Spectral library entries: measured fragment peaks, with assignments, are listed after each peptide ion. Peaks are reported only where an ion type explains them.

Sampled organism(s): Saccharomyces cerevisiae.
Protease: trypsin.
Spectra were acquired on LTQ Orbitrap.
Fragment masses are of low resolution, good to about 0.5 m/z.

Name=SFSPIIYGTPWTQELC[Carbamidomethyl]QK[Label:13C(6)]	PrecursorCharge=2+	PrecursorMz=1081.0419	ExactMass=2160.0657
514.2;6.0 [b5-H2O]
532.4;2.9 [b5]
554.4;3.8 [y4]
617.3;2.9 [a6]
627.2;19.8 [b6-H2O]
645.4;13.9 [b6]
646.5;3.4 [b6+i]
790.3;16.9 [b7-H2O]
791.4;7.2 [b7-H2O+i]
808.4;17.0 [b7]
809.4;4.9 [b7+i]
811.4;4.5 [y6]
847.4;11.4 [b8-H2O]
848.6;2.1 [b8-H2O+i]
920.5;41.7 [y15(2+)]
948.4;26.2 [b9-H2O]
949.5;9.5 [b9-H2O+i]
955.1;19.1 [y16-H2O(2+)]
964.0;22.9 [y16(2+)]
966.3;29.4 [b9]
967.3;4.3 [b9+i]
1045.3;2.3 [b10-H2O]
1063.4;24.1 [b10]
1098.6;2.1 [y8]
1195.6;100.0 [y9]
1196.7;31.1 [y9+i]
1296.7;15.3 [y10]
1297.6;6.3 [y10+i]
1335.7;12.0 [y11-H2O]
1336.8;6.3 [y11-H2O+i]
1353.7;58.5 [y11]
1354.6;22.5 [y11+i]
1460.8;4.4 [b13-H2O]
1478.7;5.1 [b13]
1498.7;11.2 [y12-H2O]
1499.8;8.6 [y12-H2O+i]
1516.6;55.7 [y12]
1517.7;30.7 [y12+i]
1611.7;5.1 [y13-H2O]
1629.6;19.5 [y13]
Reliability: 0.99

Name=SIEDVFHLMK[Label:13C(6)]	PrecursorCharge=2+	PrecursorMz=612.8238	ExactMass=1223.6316
173.2;3.9 [a2]
201.1;13.5 [b2]
330.3;4.2 [b3]
397.3;18.0 [y3]
417.2;12.5 [a4]
445.2;10.7 [b4]
512.7;59.1 [y8(2+)]
526.3;11.4 [b5-H2O]
534.4;27.0 [y4]
569.5;10.6 [y9(2+)]
681.4;53.8 [y5]
682.5;13.5 [y5+i]
780.5;22.9 [y6]
781.5;6.8 [y6+i]
828.4;19.9 [b7]
829.3;4.5 [b7+i]
878.4;5.6 [y7-NH3]
895.5;47.7 [y7]
896.5;12.1 [y7+i]
1006.6;11.2 [y8-H2O]
1024.5;100.0 [y8]
1025.5;27.5 [y8+i]
Reliability: 0.99

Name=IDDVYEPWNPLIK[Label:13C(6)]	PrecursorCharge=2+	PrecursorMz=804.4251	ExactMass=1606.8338
344.2;3.9 [b3]
361.3;8.4 [y3-H2O]
415.3;4.2 [a4]
443.1;4.7 [b4]
476.5;12.0 [y4]
588.4;2.1 [b5-H2O]
590.5;3.9 [y5]
606.3;9.1 [b5]
717.3;9.1 [b6-H2O]
735.3;34.3 [b6]
873.6;100.0 [y7]
1002.5;34.5 [y8]
1003.4;2.1 [y8+i]
1132.4;11.1 [b9]
1165.9;29.2 [y9]
Reliability: 0.99